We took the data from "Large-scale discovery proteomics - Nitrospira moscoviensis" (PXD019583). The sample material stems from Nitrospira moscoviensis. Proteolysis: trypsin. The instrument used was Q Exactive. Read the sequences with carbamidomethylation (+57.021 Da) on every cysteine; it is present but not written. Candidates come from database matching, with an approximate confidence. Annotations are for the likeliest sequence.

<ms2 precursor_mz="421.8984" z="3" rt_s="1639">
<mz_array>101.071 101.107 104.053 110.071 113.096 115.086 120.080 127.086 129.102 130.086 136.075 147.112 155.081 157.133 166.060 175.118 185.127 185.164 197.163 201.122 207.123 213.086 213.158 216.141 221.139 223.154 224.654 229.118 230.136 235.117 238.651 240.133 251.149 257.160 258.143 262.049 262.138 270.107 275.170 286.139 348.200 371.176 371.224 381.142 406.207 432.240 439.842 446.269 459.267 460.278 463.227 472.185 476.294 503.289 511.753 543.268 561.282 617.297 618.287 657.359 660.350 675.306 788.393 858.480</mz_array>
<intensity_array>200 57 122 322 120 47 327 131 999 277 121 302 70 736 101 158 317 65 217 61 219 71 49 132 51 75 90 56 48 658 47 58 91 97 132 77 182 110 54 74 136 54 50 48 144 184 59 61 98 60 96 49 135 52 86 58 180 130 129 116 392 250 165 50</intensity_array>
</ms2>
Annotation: 147.112 -> y1 +K | 275.170 -> y2 +Q | 406.207 -> y3 +M | 618.287 -> y5 +PD | 675.306 -> y6 +G | 788.393 -> y7 +I | 463.227 -> y8^2 +H | 511.753 -> y9^2 +P | 476.294 -> b4 | 238.651 -> b4^2 | 858.480 -> b8 | 129.102 -> y1-H2O | 130.086 -> y1-NH3 | 257.160 -> y2-H2O | 258.143 -> y2-NH3 | 459.267 -> b4-NH3 | 230.136 -> b4-NH3^2 | 101.107 -> a1 | 270.107 -> GPD internal | 348.200 -> IPH internal | 472.185 -> PDMQ internal | 617.297 -> PHIGPD internal | 101.071 -> Q immonium | 104.053 -> M immonium | 110.071 -> H immonium
ID: KIPHIGPDMQK
How sure: 0.99
Modifications: none
Chemical formula: C56H94N16O15S
Theoretical neutral mass: 1262.6805 Da
Protein's organism: Nitrospira moscoviensis
Measured neutral mass: 1262.673 Da